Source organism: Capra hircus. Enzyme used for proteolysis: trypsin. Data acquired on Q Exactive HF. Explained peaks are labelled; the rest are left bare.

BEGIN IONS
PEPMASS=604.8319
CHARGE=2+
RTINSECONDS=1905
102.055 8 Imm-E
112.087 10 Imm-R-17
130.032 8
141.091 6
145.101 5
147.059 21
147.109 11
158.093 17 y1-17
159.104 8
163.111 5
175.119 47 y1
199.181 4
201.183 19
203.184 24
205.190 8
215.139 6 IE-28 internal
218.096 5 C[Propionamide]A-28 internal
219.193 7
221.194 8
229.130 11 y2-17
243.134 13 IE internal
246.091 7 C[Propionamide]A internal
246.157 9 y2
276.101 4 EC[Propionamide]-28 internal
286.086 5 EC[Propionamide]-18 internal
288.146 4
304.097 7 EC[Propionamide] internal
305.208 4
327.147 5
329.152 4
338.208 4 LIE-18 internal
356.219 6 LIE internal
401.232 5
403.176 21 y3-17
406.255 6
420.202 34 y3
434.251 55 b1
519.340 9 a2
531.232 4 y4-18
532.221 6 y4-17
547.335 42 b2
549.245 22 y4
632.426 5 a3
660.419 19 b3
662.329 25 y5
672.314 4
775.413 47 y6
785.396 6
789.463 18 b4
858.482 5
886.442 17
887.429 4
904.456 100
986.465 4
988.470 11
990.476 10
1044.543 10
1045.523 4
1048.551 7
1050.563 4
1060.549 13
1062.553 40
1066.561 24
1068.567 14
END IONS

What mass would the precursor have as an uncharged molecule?
Using (m/z − 1.00728) × 2, the mass is 1207.649 Da.

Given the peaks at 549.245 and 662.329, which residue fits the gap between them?
The gap comes to 113.084. The residue that fits is leucine or isoleucine (L/I), residue mass 113.084.

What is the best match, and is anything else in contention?
[iTRAQ8plex]-ELIEC[Propionamide]AR
Certainty: 90%
Runners-up: none

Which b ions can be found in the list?
b1, b2, b3 and b4.

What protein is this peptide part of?
Talin 1 (TLN1, A0A452DTD0), residues 1966 to 1972 (other genes whose proteins hold it: 5).